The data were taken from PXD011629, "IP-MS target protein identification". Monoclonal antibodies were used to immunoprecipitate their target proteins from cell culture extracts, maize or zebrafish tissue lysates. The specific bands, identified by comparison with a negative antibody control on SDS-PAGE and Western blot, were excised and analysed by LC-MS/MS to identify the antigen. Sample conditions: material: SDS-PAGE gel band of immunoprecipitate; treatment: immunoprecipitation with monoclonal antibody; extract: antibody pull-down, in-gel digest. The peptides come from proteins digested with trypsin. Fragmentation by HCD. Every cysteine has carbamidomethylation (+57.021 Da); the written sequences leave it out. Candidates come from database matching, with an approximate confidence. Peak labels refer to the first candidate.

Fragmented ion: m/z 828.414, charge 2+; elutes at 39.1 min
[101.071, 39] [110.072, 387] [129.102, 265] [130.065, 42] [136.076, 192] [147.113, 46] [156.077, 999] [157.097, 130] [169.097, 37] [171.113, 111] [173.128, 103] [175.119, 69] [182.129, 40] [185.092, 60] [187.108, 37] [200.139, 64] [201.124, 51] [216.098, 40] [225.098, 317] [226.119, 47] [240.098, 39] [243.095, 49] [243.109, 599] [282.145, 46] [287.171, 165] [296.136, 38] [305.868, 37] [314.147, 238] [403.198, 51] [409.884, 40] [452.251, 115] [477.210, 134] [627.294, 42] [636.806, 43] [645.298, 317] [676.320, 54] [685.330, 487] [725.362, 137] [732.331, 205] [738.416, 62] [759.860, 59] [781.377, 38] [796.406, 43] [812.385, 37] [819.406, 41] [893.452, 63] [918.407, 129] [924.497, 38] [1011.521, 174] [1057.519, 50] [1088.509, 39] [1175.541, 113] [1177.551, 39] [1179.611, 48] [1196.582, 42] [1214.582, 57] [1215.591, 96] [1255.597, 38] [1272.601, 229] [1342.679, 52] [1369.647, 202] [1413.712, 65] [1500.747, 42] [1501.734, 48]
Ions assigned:
156.077: y1
243.109: y2
314.147: y3
477.210: y4
645.298: y6
732.331: y7
918.407: y8
1088.509: y10
1175.541: y11
1272.601: y12
636.806: y12(2+)
1369.647: y13
685.330: y13(2+)
200.139: b2
287.171: b3
738.416: b8
924.497: b9
1011.521: b10
1179.611: b12
1342.679: b13
1413.712: b14
1500.747: b15
225.098: y2-H2O
296.136: y3-H2O
627.294: y6-H2O
676.320: y13-H2O(2+)
182.129: b2-H2O
819.406: parent-H2O(2+)
157.097: internal-SP-CO
169.097: internal-PA
171.113: internal-GL
185.092: internal-SP
282.145: internal-SPP
403.198: internal-PAYA
452.251: internal-PPSGL
110.072: immonium H
136.076: immonium Y
Peptide candidates:
1) KASPPSGLWSPAYASH 99%
Modified residues: none | Theoretical neutral mass: 1654.8104 Da | Matched intensity: 79% | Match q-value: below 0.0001 | Species: Homo sapiens | Measured neutral mass: 1654.813 Da | Order taken from the database: K1-A2, G7-L8, P11-A12